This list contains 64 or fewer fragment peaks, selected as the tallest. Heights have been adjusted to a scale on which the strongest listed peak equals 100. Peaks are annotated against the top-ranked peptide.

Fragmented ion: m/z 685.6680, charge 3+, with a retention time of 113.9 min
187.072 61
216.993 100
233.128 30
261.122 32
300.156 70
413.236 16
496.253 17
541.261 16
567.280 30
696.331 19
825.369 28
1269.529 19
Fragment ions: 496.253 is y4, 567.280 is y5 +A, 696.331 is y6 +E, 825.369 is y7 +E, 187.072 is b2 +GE, 300.156 is b3 +I, 413.236 is b4 +I, 233.128 is int PY-CO, 261.122 is int PY
Likeliest peptide: GEIIPYIDESIEEAYASR
Posterior probability: 90%
Alternatives: none found
Chemical formula: C91H139N21O33; Calculated mass: 2053.9844 Da; Share of listed intensity explained: 69%; Bond coverage: 7 of 17; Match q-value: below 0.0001; Order taken from the database: G1-E2, P5-I11, Y15-R18

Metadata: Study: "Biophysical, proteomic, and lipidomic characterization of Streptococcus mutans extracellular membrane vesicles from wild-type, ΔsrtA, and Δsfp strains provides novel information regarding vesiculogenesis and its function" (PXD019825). Sample source (organism): Streptococcus mutans serotype C. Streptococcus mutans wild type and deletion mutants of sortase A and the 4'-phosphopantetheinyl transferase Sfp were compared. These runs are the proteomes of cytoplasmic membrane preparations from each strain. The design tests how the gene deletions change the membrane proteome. Protease used: trypsin. The measurements were made on Q Exactive HF.